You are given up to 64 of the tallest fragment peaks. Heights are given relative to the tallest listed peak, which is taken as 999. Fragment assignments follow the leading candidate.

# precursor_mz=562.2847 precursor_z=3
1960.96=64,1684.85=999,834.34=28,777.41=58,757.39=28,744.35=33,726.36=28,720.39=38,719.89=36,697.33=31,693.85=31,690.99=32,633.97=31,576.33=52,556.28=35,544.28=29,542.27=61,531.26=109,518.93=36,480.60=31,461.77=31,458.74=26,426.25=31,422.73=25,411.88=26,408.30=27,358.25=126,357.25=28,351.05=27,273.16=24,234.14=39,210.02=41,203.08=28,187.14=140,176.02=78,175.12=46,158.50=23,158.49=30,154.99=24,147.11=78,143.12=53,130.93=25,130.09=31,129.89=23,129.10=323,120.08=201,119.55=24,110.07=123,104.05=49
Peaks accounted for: 147.11 [y1], 234.14 [y2], 576.33 [y5], 426.25 [y7++], 461.77 [y8++], 719.89 [y12++], 777.41 [y13++], 834.34 [b7], 726.36 [b12++], 129.10 [y1-H2O], 130.09 [y1-NH3], 556.28 [precursor-H2O+++], 104.05 [immonium M], 120.08 [immonium F]
First choice: MDKC(cam)VEAFKTQISK (0.99)
PTMs: carbamidomethylation on C4
Share of listed intensity explained: 29%
Backbone bonds with an ion: 7 of 13
From protein: Ribosome-recycling factor (frr, P0A807)
Residues: 13-26
Measured neutral mass: 1683.832 Da

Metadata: Taxon: Escherichia coli. Minicells purified and lysed; anti-GFP pull-down of MS2-GFP-bound mRNA-protein complexes; on-bead trypsin digestion, C18 stage tips; nano-UPLC (Easy-nLC1000) 240-min gradient on Q Exactive Plus, HCD; MaxQuant/Perseus analysis. Conditions of this sample: strain: chi1488 (minicell-producing); material: minicells (cell poles); extract: anti-GFP pull-down of MS2-GFP-bound RNA, on-bead tryptic digest. The enzyme used for digestion was trypsin. Acquired on Q Exactive Plus. Note that fragments of known charge are reported as if singly charged.